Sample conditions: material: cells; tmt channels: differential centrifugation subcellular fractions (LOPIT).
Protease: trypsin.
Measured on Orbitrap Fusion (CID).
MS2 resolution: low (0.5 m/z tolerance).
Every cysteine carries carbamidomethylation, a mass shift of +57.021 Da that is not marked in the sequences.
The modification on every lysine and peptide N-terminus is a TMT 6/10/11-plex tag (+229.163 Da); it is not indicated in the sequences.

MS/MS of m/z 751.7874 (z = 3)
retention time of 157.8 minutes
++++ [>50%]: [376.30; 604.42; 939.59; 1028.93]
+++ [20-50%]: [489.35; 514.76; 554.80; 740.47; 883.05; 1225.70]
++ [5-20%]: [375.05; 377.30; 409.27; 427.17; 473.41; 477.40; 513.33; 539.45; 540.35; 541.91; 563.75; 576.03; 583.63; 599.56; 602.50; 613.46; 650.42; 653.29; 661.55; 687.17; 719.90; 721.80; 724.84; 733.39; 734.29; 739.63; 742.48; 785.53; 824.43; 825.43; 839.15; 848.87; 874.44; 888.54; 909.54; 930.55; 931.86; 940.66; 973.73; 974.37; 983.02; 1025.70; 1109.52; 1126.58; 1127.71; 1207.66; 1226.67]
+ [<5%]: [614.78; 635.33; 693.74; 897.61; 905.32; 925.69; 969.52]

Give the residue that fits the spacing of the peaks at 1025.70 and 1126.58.
The gap amounts to 100.88; the matching residue is threonine (T) at residue mass 101.05.

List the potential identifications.
PLALDSGAATVPLSELLK [almost certain, 99%]

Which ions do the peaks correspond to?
{"376.30": "y1", "377.30": "y1 isotope", "489.35": "y2", "513.33": "b9++", "514.76": "y7++", "554.80": "b10-H2O++", "563.75": "b10++", "602.50": "y3", "604.42": "b11-H2O++", "613.46": "b11++", "650.42": "y10++", "739.63": "b5", "883.05": "b16++", "939.59": "b17++", "1025.70": "b9", "1028.93": "y7", "1126.58": "b10", "1207.66": "b11-H2O", "1225.70": "b11", "1226.67": "b11 isotope"}

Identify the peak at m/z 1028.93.
m/z 1028.93: y7, the last 7 residues (PLSELLK), charge 1+.

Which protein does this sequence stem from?
Pyruvate:ferredoxin oxidoreductase (PAPYR_13313, A0ABQ8U3Y7), residues 86 to 103.

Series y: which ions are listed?
y1, y2, y3, y7 and y10.